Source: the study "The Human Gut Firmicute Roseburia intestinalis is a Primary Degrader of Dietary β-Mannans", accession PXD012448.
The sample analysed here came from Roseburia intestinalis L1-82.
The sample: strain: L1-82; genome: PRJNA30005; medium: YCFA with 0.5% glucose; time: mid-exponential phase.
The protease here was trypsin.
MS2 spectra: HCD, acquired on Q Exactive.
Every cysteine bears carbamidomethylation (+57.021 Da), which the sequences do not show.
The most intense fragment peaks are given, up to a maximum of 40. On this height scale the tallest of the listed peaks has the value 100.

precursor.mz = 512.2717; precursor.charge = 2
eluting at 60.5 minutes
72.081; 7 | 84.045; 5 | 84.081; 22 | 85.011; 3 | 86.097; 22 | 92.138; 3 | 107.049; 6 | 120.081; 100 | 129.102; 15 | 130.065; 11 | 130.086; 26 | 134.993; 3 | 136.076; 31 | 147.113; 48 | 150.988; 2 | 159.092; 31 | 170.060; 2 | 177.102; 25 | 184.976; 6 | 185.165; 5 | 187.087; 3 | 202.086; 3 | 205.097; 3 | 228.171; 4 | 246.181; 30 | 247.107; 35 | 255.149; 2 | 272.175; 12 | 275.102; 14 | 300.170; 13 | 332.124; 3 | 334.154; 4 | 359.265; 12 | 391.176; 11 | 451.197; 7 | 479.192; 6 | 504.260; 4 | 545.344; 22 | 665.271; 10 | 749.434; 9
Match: [-17.0265]-QYGFWIVK - 0.99
Calculated mass: 1022.5226 Da
Mass error: +6.1 ppm
Share of listed intensity explained: 91%
Bonds covered: 6 of 7
Protein match: GDP-mannose 4,6-dehydratase (gmd, C7G787)
Position in protein: 157-164
Protein's organism: Roseburia intestinalis
Measured neutral mass: 1022.529 Da
Matched peaks: 147.113 is y1 +K, 246.181 is y2 +V, 359.265 is y3 +I, 545.344 is y4 +W, 749.434 is y6 +GF, 275.102 is b2 +[-17.0265]-QY, 332.124 is b3 +G, 479.192 is b4 +F, 665.271 is b5 +W, 129.102 is y1-H2O, 130.086 is y1-NH3, 228.171 is y2-H2O, 84.045 is a1, 247.107 is a2, 451.197 is a4, 177.102 is internal GF-CO, 205.097 is internal GF, 272.175 is internal WI-CO, 300.170 is internal WI, 334.154 is internal FW, 391.176 is internal GFW, 504.260 is internal GFWI, 72.081 is Imm-V, 84.081 is Imm-K-NH3, 86.097 is Imm-L/I, 120.081 is Imm-F, 136.076 is Imm-Y, 159.092 is Imm-W